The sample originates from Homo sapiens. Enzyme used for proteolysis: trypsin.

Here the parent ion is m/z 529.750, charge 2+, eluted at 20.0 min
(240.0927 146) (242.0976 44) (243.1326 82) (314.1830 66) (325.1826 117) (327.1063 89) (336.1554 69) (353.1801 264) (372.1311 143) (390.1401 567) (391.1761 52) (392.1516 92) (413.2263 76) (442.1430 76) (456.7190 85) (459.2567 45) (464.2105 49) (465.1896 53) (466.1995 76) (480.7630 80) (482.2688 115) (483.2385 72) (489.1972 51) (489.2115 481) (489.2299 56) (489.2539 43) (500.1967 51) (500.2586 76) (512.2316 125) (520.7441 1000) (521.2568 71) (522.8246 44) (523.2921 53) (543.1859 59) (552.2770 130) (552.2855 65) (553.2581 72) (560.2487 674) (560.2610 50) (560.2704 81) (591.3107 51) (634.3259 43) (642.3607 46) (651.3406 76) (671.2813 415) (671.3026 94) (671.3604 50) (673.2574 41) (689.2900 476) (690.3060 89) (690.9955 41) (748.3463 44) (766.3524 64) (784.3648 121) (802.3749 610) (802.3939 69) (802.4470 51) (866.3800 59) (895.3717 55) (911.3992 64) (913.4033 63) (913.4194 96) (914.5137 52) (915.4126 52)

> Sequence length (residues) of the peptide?
The peptide is 8 residues long.

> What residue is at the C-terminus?
Lysine [K].

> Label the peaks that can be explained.
243.1326	int LE
353.1801	b3-NH3
372.1311	y2-H2O
390.1401	y2
456.7190	y7-H2O++
480.7630	precursor-H3PO4++
489.2115	y3
520.7441	precursor-H2O++
543.1859	int EAVY[+79.9663]
552.2770	b5-H2O
553.2581	b5-NH3
560.2487	y4
651.3406	b6-H2O
671.2813	y5-H2O
689.2900	y5
784.3648	y6-H2O
802.3749	y6
913.4033	y7-NH3

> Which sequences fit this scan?
QQLEAVY[+79.9663]K [99%]

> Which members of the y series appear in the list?
y2, y3, y4, y5 and y6.

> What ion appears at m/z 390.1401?
The signal at m/z 390.1401 is annotated y2: the last 2 residues (YK), charge 1+.

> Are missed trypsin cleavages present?
No site was missed.